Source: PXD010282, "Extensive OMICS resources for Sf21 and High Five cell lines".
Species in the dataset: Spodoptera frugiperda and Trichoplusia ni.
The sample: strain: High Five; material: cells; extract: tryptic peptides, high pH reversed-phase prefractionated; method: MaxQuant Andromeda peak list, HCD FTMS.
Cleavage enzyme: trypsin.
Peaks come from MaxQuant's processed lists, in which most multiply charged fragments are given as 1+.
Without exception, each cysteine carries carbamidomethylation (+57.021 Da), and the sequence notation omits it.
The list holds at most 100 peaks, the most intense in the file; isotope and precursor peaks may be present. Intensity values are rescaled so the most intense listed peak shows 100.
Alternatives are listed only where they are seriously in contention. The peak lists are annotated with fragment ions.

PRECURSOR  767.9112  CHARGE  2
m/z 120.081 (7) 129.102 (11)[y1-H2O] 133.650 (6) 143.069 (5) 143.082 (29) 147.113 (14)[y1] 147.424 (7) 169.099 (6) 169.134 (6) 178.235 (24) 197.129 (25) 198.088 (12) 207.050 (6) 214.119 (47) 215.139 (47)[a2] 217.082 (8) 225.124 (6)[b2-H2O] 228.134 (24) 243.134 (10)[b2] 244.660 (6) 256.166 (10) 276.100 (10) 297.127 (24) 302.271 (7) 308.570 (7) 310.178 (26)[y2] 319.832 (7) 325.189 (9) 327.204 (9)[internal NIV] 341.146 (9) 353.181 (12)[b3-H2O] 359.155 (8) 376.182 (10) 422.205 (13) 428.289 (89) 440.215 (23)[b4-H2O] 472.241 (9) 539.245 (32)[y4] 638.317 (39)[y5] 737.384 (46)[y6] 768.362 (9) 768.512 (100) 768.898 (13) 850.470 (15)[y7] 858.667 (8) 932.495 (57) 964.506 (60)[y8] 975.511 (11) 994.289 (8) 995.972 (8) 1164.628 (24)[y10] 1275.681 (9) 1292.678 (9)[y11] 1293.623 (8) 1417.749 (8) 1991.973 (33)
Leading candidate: EIQSLNIVVNDYK - 99%
Calculated mass: 1533.8039 Da
Error: +2.6 ppm
Share of listed intensity explained: 35%
Backbone bonds with an ion: 9 of 12
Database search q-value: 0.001
Neutral mass: 1533.808 Da